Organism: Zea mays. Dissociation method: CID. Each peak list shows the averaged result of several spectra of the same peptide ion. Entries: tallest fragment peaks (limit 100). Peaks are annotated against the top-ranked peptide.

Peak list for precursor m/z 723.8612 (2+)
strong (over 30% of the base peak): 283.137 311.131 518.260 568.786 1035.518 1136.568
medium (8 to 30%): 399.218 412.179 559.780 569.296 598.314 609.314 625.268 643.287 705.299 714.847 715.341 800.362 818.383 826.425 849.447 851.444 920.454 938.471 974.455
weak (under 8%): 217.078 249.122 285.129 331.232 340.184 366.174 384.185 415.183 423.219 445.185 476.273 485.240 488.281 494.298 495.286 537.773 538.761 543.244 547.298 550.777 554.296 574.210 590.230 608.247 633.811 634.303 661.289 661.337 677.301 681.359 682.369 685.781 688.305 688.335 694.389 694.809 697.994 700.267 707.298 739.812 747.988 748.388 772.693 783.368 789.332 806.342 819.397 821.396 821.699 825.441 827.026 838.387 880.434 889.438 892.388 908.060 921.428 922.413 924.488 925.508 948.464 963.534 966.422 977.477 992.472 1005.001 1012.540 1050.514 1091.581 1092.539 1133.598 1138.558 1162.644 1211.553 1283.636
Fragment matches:
331.232 y(3) +LAK
494.298 y(4) +Y
609.314 y(5) +D
851.444 y(7) +EI
938.471 y(8) +S
1035.518 y(9) +P
518.260 y(9)++
1136.568 y(10) +T
568.786 y(10)++
1283.636 y(11) +F
311.131 b(2) +YF
412.179 b(3) +T
838.387 b(7)
476.273 y(4)-H2O
920.454 y(8)-H2O
921.428 y(8)-NH3
559.780 y(10)-H2O++
633.811 y(11)-NH3++
707.298 b(6)-H2O
1211.553 b(10)-H2O
283.137 a(2)
384.185 a(3)
714.847 prec-H2O++
715.341 prec-NH3++
217.078 internal SE
249.122 internal FT
415.183 internal TPSE
445.185 internal SEID
705.299 internal PSEIDY
569.296 y(10)++ isotope
634.303 y(11)-NH3++ isotope
Peptide candidates:
1) YFTPSEIDYLAK - 99%
PTMs: none; Chemical formula: C69H99N13O21; Bond coverage: 8 of 11; Residues whose order the peaks leave open: E6-I7, L10-K12